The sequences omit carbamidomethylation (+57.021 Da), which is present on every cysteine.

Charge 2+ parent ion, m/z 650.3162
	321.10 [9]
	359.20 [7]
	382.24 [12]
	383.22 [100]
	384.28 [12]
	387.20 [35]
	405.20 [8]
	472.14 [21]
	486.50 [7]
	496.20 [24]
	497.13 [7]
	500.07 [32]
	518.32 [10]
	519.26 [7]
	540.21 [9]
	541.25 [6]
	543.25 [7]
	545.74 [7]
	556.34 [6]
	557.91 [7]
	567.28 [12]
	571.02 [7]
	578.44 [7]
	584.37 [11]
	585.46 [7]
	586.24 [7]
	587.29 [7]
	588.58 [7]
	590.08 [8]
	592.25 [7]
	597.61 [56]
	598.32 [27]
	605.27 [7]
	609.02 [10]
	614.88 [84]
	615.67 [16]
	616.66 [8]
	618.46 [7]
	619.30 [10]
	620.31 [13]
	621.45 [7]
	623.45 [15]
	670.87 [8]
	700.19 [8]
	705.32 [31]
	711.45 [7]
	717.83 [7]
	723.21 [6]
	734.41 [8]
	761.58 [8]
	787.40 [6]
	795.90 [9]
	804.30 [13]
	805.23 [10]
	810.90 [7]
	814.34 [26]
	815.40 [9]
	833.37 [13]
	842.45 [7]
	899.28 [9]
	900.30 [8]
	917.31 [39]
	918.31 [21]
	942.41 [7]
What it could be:
#1 LDEQCSAIPTR[+10.0083] | almost certain, 99%
PTMs: a heavy SILAC label on R11
Molecular formula: C46[13C]6H88N12[15N]4O20S
Theoretical neutral mass: 1298.6164 Da
Mass error: +1.1 ppm
Intensity explained: 30%
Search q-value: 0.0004
Taxon: Homo sapiens
Order taken from the database: L1-E3, C5-S6, P9-R11
Identified fragments:
mz,ion
383.22,y3
496.20,y4
567.28,y5
814.34,y7
942.41,y8
804.30,b7
917.31,b8
899.28,b8-H2O
384.28,y3 iso1
497.13,y4 iso1
815.40,y7 iso1
918.31,b8 iso1

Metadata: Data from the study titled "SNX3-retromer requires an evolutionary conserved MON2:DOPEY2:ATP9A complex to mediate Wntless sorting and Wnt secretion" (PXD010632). Taxon: Homo sapiens. Sample conditions: strain: RPE-1; material: cell lysate; extract: GFP nanotrap immunoprecipitation; silac channels: GFP (light), GFP-SNX3 (medium), GFP-SNX12 (heavy). For digestion, trypsin was used. Fragmentation by CID; spectra measured on LTQ Orbitrap Velos. The fragment scans are low resolution (about ±0.5 m/z).